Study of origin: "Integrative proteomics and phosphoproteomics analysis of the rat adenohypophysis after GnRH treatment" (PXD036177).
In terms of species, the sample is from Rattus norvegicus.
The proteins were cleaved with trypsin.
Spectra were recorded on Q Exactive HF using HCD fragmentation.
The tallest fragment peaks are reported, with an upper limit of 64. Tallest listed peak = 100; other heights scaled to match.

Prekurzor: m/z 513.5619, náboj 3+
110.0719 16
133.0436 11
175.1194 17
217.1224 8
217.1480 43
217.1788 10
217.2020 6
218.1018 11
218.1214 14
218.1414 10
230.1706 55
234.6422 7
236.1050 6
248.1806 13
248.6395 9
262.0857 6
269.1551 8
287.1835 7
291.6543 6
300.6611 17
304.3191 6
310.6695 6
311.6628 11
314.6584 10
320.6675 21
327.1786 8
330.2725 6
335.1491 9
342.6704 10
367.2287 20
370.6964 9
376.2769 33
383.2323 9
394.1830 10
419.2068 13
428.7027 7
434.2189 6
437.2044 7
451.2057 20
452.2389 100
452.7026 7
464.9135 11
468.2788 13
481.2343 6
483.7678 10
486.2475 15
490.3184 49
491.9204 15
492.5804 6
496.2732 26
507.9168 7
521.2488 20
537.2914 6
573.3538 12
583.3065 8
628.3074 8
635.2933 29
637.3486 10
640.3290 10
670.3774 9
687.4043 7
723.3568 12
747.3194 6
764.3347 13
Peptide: [+229.1629]-HTC[+57.0215]M[+15.9949]ENSVC[+57.0215]R
P(correct): 99%
Mass error: +0.0 ppm
Intensity explained: 26%
Cleavages seen: 9 of 9
Precursor neutral mass: 1537.664 Da
Peak assignments: 175.12 (y1 +R), 335.15 (y2 +C[+57.0215]), 434.22 (y3 +V), 521.25 (y4 +S), 635.29 (y5 +N), 764.33 (y6 +E), 367.23 (b1 +[+229.1629]-H), 468.28 (b2 +T), 234.64 (b2++), 628.31 (b3 +C[+57.0215]), 314.66 (b3++), 452.70 (b5++ +M[+15.9949]E), 110.07 (Imm-H), 133.04 (Imm-C(cam)), 230.17 (intact tag)